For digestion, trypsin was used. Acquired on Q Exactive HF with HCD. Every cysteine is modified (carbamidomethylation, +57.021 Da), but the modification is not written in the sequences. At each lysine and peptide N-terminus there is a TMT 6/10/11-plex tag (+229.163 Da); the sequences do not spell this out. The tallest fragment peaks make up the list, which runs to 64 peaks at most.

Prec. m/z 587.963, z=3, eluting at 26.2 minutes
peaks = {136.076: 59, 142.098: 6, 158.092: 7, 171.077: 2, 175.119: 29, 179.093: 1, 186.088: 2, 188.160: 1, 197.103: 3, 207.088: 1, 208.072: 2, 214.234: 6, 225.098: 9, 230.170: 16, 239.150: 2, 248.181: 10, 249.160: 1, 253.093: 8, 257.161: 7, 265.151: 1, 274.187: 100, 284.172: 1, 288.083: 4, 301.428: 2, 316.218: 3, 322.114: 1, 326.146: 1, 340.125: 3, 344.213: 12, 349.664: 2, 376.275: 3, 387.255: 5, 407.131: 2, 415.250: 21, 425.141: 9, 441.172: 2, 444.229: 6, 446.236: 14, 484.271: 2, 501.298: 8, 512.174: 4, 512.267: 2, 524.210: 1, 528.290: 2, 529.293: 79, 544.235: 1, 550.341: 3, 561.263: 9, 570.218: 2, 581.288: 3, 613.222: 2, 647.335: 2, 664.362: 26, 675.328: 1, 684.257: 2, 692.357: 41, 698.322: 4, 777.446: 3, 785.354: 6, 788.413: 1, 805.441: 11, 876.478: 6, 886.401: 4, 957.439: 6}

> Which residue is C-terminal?
That is arginine (R).

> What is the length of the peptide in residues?
The peptide is 14 residues long.

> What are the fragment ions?
175.119 y1 +R; 274.187 y2 +V; 446.236 y4 +GD; 561.263 y5 +D; 698.322 y6 +H; 349.664 y6²⁺; 785.354 y7 +S; 886.401 y8 +T; 957.439 y9 +A; 344.213 b1 +N; 415.250 b2 +A; 529.293 b3 +N; 692.357 b4 +Y; 805.441 b5 +L; 876.478 b6 +A; 158.092 y1-NH3; 257.161 y2-NH3; 544.235 y5-NH3; 512.267 b3-NH3; 675.328 b4-NH3; 788.413 b5-NH3; 316.218 a1; 387.255 a2; 501.298 a3; 664.362 a4; 777.446 a5; 186.088 internal AN; 197.103 internal SH-CO; 207.088 internal SH-H2O; 225.098 internal SH; 253.093 internal HD; 288.083 internal DGD; 322.114 internal SHD-H2O; 326.146 internal TSH; 340.125 internal SHD; 425.141 internal HDGD; 441.172 internal TSHD; 136.076 imm(Y); 230.170 whole tag

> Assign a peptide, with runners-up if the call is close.
  NANYLATSHDGDVR (confident)

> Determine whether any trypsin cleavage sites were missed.
Missed sites: 0.